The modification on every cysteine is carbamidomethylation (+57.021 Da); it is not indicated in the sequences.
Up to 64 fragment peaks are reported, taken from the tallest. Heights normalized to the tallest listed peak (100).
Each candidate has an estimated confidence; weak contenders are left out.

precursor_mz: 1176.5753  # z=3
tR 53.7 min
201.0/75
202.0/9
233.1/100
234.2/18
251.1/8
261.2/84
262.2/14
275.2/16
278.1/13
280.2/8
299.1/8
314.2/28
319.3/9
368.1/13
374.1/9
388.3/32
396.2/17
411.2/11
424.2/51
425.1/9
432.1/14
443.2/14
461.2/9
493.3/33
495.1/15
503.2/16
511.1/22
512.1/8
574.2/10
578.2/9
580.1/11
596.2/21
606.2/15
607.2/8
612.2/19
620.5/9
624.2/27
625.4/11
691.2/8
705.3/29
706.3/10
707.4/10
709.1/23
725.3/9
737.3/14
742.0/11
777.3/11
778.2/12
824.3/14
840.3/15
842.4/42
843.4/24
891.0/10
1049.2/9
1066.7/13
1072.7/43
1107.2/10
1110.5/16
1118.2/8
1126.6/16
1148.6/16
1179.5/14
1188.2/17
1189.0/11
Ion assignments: [(275.2, "y2"), (388.3, "y3"), (503.2, "y4"), (705.3, "y6"), (842.4, "y7"), (1126.6, "y10"), (742.0, "y13++"), (777.3, "y14++"), (1049.2, "y19++"), (1188.2, "y21++"), (201.0, "b2"), (314.2, "b3"), (411.2, "b4"), (574.2, "b5"), (737.3, "b6"), (824.3, "b7"), (706.3, "y6 13C"), (843.4, "y7 13C")]
Possible peptides:
1. AELPYYSLTDYDTLTEVALENGNIHSDDLKK | 0.99
Formula: C156H239N37O56
Matched intensity: 31%
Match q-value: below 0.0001
Protein match: Orotate phosphoribosyltransferase (pyrE, P25972)
Residues: 170-200
Organism: Bacillus subtilis
Precursor neutral mass: 3526.704 Da
Order not shown by the fragments: A1-E2, L8-D10, Y11-D12, T13-V17, L19-N21, G22-I24, S26-D27

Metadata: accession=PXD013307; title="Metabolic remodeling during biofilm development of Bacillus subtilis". Species: Bacillus subtilis subsp. subtilis NCIB 3610 = ATCC 6051 = DSM 10. Conditions of this sample: strain: NCIB 3610; material: pellicle biofilm cells; time: 28 h. Protease: trypsin. Fragmentation was done with HCD. Expect fragment mass errors of up to 0.5 m/z.